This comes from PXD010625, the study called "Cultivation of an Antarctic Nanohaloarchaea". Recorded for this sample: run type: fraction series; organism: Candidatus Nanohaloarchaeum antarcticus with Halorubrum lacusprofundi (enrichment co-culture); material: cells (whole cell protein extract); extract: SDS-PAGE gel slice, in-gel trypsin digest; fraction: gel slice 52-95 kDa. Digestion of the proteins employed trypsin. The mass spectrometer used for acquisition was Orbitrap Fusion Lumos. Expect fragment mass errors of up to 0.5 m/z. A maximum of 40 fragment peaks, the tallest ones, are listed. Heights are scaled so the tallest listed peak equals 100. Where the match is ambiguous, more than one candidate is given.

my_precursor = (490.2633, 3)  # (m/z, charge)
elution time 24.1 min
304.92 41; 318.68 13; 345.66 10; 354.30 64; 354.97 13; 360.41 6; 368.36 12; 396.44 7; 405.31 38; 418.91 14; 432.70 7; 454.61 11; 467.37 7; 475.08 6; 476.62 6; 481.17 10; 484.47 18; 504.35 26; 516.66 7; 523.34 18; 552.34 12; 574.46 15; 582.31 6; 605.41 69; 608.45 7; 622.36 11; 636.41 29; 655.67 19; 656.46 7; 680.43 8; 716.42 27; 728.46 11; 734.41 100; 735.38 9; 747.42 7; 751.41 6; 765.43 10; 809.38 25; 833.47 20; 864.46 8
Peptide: H[Carbamidomethyl]KAEIVETVTER
Est. probability: 35%
Other possibilities: [Carbamidomethyl]-HKAEIVETVTER [20%]; HKAE[Carbamidomethyl]IVETVTER [15%]; HK[Carbamidomethyl]AEIVETVTER [5%]
Localization is not certain.
Measured neutral mass: 1467.768 Da
Annotation, taking the likeliest candidate: y(3) (405.31), y(4) (504.35), y(5) (605.41), y(6) (734.41), y(7) (833.47), b(4) (523.34), b(5) (636.41), b(5)²⁺ (318.68), b(7) (864.46), b(7)²⁺ (432.70), y(6)-H2O (716.42), a(5) (608.45), p-H2O³⁺ (484.47), y(6) isotope (735.38)